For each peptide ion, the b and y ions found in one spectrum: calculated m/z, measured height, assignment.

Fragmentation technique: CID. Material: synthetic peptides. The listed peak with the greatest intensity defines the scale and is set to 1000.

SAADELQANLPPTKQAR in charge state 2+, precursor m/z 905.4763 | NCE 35
moz 345.140, ab 6, id b4
moz 374.215, ab 29, id y3
moz 455.777, ab 26, id y8++
moz 474.183, ab 14, id b5
moz 502.310, ab 25, id y4
moz 548.317, ab 5, id y10++
moz 587.267, ab 28, id b6
moz 603.357, ab 16, id y5
moz 612.346, ab 17, id y11++
moz 668.888, ab 54, id y12++
moz 700.410, ab 71, id y6
moz 715.326, ab 21, id b7
moz 733.410, ab 136, id y13++
moz 786.363, ab 38, id b8
moz 790.923, ab 38, id y14++
moz 797.463, ab 1000, id y7
moz 818.420, ab 7, id b16++
moz 826.442, ab 49, id y15++
moz 861.960, ab 8, id y16++
moz 910.547, ab 35, id y8
moz 1013.490, ab 215, id b10
moz 1024.590, ab 159, id y9
moz 1095.627, ab 178, id y10
moz 1110.543, ab 9, id b11
moz 1207.595, ab 13, id b12
moz 1223.686, ab 91, id y11
moz 1308.643, ab 2, id b13
moz 1336.770, ab 19, id y12
moz 1436.738, ab 5, id b14
moz 1465.812, ab 3, id y13
moz 1564.797, ab 9, id b15
moz 1580.839, ab 2, id y14
moz 1635.834, ab 15, id b16

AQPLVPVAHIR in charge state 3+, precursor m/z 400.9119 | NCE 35
moz 175.119, ab 1, id y1
moz 200.103, ab 141, id b2
moz 213.135, ab 1, id y3++
moz 248.653, ab 1, id y4++
moz 288.203, ab 1, id y2
moz 297.156, ab 1, id b3
moz 298.187, ab 1, id y5++
moz 346.714, ab 6, id y6++
moz 396.248, ab 1, id y7++
moz 410.240, ab 1, id b4
moz 425.262, ab 1, id y3
moz 452.790, ab 4, id y8++
moz 457.266, ab 1, id b9++
moz 496.299, ab 1, id y4
moz 501.316, ab 1000, id y9++
moz 509.308, ab 1, id b5
moz 513.808, ab 1, id b10++
moz 565.346, ab 1, id y10++
moz 595.367, ab 1, id y5
moz 606.361, ab 1, id b6
moz 692.420, ab 13, id y6
moz 705.429, ab 1, id b7
moz 791.489, ab 1, id y7
moz 904.573, ab 1, id y8

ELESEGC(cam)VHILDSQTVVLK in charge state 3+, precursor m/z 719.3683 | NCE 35
moz 243.134, ab 10, id b2
moz 260.197, ab 17, id y2
moz 280.194, ab 3, id y5++
moz 344.224, ab 8, id y6++
moz 359.265, ab 16, id y3
moz 372.177, ab 23, id b3
moz 387.740, ab 17, id y7++
moz 445.253, ab 3, id y8++
moz 458.334, ab 27, id y4
moz 459.209, ab 12, id b4
moz 501.795, ab 3, id y9++
moz 521.219, ab 5, id b9++
moz 558.337, ab 7, id y10++
moz 559.381, ab 38, id y5
moz 577.761, ab 20, id b10++
moz 588.251, ab 32, id b5
moz 626.867, ab 135, id y11++
moz 634.303, ab 18, id b11++
moz 645.273, ab 8, id b6
moz 676.401, ab 120, id y12++
moz 687.440, ab 76, id y6
moz 691.816, ab 204, id b12++
moz 735.332, ab 8, id b13++
moz 756.416, ab 84, id y13++
moz 774.472, ab 37, id y7
moz 784.927, ab 1000, id y14++
moz 849.448, ab 254, id y15++
moz 849.886, ab 254, id b15++
moz 889.499, ab 143, id y8
moz 892.964, ab 517, id y16++
moz 899.420, ab 33, id b16++
moz 948.954, ab 33, id b17++
moz 957.485, ab 339, id y17++
moz 1002.583, ab 25, id y9
moz 1005.496, ab 19, id b18++
moz 1041.431, ab 5, id b9
moz 1115.667, ab 4, id y10
moz 1154.515, ab 3, id b10
moz 1252.726, ab 1, id y11